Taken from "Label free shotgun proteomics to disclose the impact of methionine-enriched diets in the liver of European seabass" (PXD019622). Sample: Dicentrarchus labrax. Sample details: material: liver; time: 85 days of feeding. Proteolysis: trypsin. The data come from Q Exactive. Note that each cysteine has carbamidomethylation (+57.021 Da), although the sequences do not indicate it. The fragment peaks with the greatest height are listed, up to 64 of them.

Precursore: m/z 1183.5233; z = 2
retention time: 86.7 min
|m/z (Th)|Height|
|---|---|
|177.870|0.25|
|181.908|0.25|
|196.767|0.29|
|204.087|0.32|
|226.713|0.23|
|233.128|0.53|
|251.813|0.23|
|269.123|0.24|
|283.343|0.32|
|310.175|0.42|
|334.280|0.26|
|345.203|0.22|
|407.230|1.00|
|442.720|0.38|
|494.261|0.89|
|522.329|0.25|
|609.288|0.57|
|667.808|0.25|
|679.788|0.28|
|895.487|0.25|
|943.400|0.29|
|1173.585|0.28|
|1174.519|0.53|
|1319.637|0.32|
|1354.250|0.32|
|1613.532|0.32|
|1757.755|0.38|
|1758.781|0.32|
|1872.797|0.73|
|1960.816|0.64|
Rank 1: ERPQTVGGEAFFCYDDSPYK
How sure: 0.90
Not ruled out: n/a
Stretches of unproven order: E1-F12, C13-D15, Y19-K20
Assignments:
ion	m/z
b2-NH3	269.123
y2	310.175
y3	407.230
y4	494.261
y5	609.288
parent-H2O^2	1174.519
b12	1319.637
b15	1757.755
b16	1872.797